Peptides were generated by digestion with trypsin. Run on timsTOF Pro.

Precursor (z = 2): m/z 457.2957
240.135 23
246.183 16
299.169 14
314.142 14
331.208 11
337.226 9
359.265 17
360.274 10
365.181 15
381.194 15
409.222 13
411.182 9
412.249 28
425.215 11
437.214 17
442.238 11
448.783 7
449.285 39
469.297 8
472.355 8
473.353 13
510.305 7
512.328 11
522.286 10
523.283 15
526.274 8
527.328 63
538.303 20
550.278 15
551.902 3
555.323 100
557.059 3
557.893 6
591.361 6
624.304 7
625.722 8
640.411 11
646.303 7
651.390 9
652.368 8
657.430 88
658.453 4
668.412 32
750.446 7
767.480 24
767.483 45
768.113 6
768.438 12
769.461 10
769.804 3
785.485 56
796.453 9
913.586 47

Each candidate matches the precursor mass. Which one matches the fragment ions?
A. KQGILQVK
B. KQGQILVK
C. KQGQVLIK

Choice B, KQGQILVK.

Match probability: 99%
Annotated peaks:
b(2)-NH3 240.135
y(2) 246.183
int. GQI 299.169
y(3) 359.265
b(4)-NH3 425.215
b(4) 442.238
prec-NH3 2+ 448.783
y(4) 472.355
a(5) 527.328
b(5)-NH3 538.303
b(5) 555.323
y(6)-NH3 640.411
b(6)-NH3 651.390
y(6) 657.430
b(6) 668.412
b(7)-NH3 750.446
b(7) 767.480
y(7) 785.485
prec 913.586